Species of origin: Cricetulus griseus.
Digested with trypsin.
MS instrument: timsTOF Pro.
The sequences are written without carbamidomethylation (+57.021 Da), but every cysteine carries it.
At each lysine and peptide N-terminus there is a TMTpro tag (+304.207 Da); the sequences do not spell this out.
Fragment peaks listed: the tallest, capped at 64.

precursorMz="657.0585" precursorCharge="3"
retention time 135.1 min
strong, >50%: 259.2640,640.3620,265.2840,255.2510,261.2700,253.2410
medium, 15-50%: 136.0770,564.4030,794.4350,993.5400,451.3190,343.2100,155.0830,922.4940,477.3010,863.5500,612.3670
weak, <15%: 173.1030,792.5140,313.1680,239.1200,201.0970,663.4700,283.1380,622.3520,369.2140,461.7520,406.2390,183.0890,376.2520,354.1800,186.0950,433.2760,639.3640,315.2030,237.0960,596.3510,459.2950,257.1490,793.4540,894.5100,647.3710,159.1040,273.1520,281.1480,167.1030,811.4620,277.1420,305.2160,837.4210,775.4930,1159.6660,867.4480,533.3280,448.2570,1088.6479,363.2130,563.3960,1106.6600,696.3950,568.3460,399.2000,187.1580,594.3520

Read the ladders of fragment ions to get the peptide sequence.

The 3+ precursor ion, m/z 657.0585, has neutral mass 1968.154 Da.

Stepping through the y ions from the C-terminus, beginning from water plus a proton (19.018):
y1 451.3190: +432.3012 = K(+304.21)
y2 564.4030: +113.0840 = L/I
y3 663.4700: +99.0670 = V
y4 792.5140: +129.0440 = E
y5 863.5500: +71.0360 = A
Intact peptide (MH+) less the final y ion: 1105.61 = a gap that this step does not resolve

Start at 1.007 (a proton) and follow the b series from the N-terminus:
b1 376.2520: +375.2447 = A with the terminal +304.21
b2 477.3010: +101.0490 = T
b3 640.3620: +163.0610 = Y
b5 794.4350: +154.0730 = tentatively G + P, order unknown
b6 922.4940: +128.0590 = Q
b7 993.5400: +71.0460 = A

Between the cleavages of b 993.5400 and y 863.5500, by the precursor mass: 113.08 = L/I

Combined: ATY(154.0730 Da)QALAEVLK. These steps give only the mass of each gap. Read L as L or I.

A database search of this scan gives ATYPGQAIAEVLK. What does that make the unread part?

154.0730: PG, 154.074 by calculation
Calculated mass 1968.154 Da; observed 1968.154 Da.

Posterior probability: 99%
Interpreted peaks: 136.0770 [Imm-Y], 283.1380 [PGQ internal], 305.2160 [tag ion], 376.2520 [b1], 451.3190 [y1], 477.3010 [b2], 564.4030 [y2], 612.3670 [a3], 622.3520 [b3-H2O], 640.3620 [b3], 663.4700 [y3], 775.4930 [y4-NH3], 792.5140 [y4], 794.4350 [b5], 863.5500 [y5], 922.4940 [b6], 993.5400 [b7]